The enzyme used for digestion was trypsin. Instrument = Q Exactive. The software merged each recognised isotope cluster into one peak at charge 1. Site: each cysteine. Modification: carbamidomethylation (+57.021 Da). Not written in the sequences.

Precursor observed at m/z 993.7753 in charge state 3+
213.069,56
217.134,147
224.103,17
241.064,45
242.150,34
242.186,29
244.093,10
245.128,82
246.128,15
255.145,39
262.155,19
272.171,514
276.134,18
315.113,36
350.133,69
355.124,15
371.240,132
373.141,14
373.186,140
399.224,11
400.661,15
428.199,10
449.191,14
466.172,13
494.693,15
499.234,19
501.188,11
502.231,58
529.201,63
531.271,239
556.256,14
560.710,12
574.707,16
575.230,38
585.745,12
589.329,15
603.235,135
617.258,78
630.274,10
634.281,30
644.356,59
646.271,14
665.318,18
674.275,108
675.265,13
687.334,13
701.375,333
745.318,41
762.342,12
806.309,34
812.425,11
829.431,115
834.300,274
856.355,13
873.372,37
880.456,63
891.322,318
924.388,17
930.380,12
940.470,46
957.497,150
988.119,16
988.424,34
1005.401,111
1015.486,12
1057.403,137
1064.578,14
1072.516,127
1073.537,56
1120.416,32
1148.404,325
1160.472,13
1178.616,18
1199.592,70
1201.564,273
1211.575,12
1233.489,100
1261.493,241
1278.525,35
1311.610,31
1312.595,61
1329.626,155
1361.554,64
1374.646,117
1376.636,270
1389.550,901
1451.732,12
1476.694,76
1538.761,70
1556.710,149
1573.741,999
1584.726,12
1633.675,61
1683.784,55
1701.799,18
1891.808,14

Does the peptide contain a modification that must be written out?
Negative.

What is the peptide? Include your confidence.
CPPGAHACGPCLQPFQEDQQGLCVPR
Probability correct: 99%

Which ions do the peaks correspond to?
mz,ion
217.13,internal-PF-28
242.15,internal-LQ
244.09,internal-DQ
245.13,internal-PF
255.15,y2-17
272.17,y2
276.13,internal-FQ
315.11,internal-CGP
371.24,y3
373.19,internal-QPF
428.20,internal-GPCL
499.23,internal-PCLQ
502.23,internal-PFQE
531.27,y4
617.26,internal-PFQED
644.36,y5
665.32,y11(2+)
701.38,y6
745.32,internal-PFQEDQ
829.43,y7
940.47,y8-17
957.50,y8
1005.40,b10
1072.52,y9
1201.56,y10
1278.53,b12
1311.61,y11-18
1312.60,y11-17
1329.63,y11
1389.55,b13-17
1476.69,y12
1556.71,y13-17
1573.74,y13
1633.68,b15-17
1683.78,y14-18
1701.80,y14

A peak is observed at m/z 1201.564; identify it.
The ion y10 gives the peak at m/z 1201.564; it corresponds to the last 10 residues (EDQQGLCVPR), charge 1+.

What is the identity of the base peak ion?
The ion y13 accounts for m/z 1573.741: the last 13 residues (PFQEDQQGLCVPR), charge 1+.

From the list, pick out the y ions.
y2, y3, y4, y5, y6, y7, y8, y9, y10, y11, y12, y13 and y14.